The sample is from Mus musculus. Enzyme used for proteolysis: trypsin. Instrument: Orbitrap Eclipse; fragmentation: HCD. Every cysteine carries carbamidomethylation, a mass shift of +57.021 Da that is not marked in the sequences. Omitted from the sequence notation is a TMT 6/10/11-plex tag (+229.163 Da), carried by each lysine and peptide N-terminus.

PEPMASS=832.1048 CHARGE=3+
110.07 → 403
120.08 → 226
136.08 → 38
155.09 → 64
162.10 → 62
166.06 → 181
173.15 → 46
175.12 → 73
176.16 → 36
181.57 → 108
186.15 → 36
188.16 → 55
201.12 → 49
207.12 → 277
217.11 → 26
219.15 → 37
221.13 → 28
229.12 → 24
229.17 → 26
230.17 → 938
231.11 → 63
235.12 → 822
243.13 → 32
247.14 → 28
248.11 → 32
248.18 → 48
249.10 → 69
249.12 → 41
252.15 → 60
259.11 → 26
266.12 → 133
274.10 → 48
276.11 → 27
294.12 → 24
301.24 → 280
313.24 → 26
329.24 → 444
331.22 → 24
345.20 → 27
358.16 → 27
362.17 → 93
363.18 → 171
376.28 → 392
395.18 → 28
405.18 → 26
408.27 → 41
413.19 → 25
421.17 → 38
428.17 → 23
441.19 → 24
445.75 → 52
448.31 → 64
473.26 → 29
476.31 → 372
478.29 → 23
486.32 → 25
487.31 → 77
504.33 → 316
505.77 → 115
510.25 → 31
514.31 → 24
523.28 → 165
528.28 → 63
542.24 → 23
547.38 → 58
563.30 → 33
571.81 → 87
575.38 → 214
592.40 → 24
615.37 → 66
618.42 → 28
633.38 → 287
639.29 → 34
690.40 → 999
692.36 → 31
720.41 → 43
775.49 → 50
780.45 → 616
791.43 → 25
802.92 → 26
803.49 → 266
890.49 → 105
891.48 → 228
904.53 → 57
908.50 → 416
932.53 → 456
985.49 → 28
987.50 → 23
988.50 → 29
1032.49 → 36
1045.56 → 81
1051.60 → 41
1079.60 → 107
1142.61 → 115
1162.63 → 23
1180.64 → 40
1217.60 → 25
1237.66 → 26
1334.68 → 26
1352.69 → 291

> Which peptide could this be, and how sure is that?
VFVDIEFTGDPHQFEQK
ID confidence: 99%
Other candidates: n/a

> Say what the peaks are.
* 110.07 = immonium H
* 120.08 = immonium F
* 201.12 = int(DI-CO)
* 207.12 = int(PH-CO)
* 219.15 = int(FV-CO)
* 221.13 = int(FT-CO)
* 229.12 = int(DI)
* 230.17 = whole tag
* 231.11 = int(FT-H2O)
* 235.12 = int(PH)
* 243.13 = int(IE)
* 247.14 = int(FV)
* 249.12 = int(FT)
* 266.12 = int(HQ)
* 274.10 = int(TGD)
* 301.24 = a1
* 329.24 = b1
* 358.16 = int(DIE)
* 362.17 = int(FVD)
* 363.18 = int(PHQ)
* 376.28 = y1
* 405.18 = int(QFE)
* 413.19 = int(HQF)
* 421.17 = int(FTGD)
* 445.75 = y5-H2O(2+)
* 448.31 = a2
* 476.31 = b2
* 486.32 = y2-H2O
* 487.31 = y2-NH3
* 504.33 = y2
* 510.25 = int(PHQF)
* 523.28 = y6(2+)
* 542.24 = int(HQFE)
* 547.38 = a3
* 563.30 = y7-NH3(2+)
* 571.81 = y7(2+)
* 575.38 = b3
* 615.37 = y3-H2O
* 633.38 = y3
* 639.29 = int(PHQFE)
* 690.40 = b4
* 775.49 = a5
* 780.45 = y4
* 803.49 = b5
* 890.49 = y5-H2O
* 891.48 = y5-NH3
* 904.53 = a6
* 908.50 = y5
* 932.53 = b6
* 1045.56 = y6
* 1051.60 = a7
* 1079.60 = b7
* 1142.61 = y7
* 1162.63 = b8-H2O
* 1180.64 = b8
* 1237.66 = b9
* 1334.68 = b10-H2O
* 1352.69 = b10

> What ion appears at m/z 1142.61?
The signal at m/z 1142.61 is annotated y7: the last 7 residues (PHQFEQK), charge 1+.

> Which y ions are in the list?
y1, y2, y3, y4, y5, y6 and y7.

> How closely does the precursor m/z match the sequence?
-0.8 ppm, based on a calculated m/z of 832.1055.